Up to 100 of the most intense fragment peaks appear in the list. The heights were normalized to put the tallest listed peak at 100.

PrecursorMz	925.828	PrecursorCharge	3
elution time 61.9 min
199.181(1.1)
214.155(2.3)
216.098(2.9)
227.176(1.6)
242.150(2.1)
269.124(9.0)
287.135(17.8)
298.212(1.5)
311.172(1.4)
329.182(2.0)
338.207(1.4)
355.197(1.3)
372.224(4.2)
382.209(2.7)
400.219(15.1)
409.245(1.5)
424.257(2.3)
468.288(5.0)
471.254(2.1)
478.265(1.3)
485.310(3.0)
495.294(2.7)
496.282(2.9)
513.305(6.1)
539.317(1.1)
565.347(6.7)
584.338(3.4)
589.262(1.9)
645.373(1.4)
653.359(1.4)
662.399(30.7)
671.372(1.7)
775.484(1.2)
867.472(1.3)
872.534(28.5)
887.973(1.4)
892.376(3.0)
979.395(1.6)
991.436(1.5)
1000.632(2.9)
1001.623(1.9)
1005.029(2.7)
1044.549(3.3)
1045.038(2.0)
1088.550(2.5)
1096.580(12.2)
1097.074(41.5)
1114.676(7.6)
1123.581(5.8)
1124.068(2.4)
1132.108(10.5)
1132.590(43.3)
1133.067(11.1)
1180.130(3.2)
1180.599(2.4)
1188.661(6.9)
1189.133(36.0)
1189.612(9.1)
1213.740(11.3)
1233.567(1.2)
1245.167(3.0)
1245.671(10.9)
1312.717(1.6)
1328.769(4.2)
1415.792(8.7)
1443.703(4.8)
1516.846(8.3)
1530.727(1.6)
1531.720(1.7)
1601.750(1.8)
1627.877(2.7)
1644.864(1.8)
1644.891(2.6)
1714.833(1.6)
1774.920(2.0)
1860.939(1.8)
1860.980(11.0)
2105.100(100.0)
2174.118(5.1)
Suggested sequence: ASQILASPFSEQTSDVNKPLPPPPVR
Probability: 0.99
Elemental formula: C124H199N33O39
Theoretical neutral mass: 2774.4603 Da
Bond coverage: 18 of 25
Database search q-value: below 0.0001
Organism: Sordaria macrospora
Precursor neutral mass: 2774.462 Da
Peak assignments:
* 468.288 = y4
* 565.347 = y5
* 662.399 = y6
* 775.484 = y7
* 872.534 = y8
* 1000.632 = y9
* 1114.676 = y10
* 1213.740 = y11
* 1328.769 = y12
* 1415.792 = y13
* 1516.846 = y14
* 1644.891 = y15
* 1860.980 = y17
* 2105.100 = y19
* 1096.580 = y20(2+)
* 1245.167 = y23(2+)
* 287.135 = b3
* 400.219 = b4
* 513.305 = b5
* 584.338 = b6
* 671.372 = b7
* 645.373 = y6-17
* 1627.877 = y15-17
* 1044.549 = y19-17(2+)
* 2174.118 = y20-18
* 1123.581 = y21-17(2+)
* 1180.130 = y22-17(2+)
* 269.124 = b3-18
* 382.209 = b4-18
* 495.294 = b5-18
* 496.282 = b5-17
* 653.359 = b7-18
* 1097.074 = b21-18(2+)
* 372.224 = a4
* 485.310 = a5
* 199.181 = internal IL-28
* 214.155 = internal QI-28
* 216.098 = internal SQ
* 227.176 = internal IL
* 242.150 = internal QI
* 298.212 = internal ILA
* 311.172 = internal SQI-18
* 329.182 = internal SQI
* 589.262 = internal PFSEQ

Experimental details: This one is from Sordaria macrospora. Digestion enzyme: trypsin.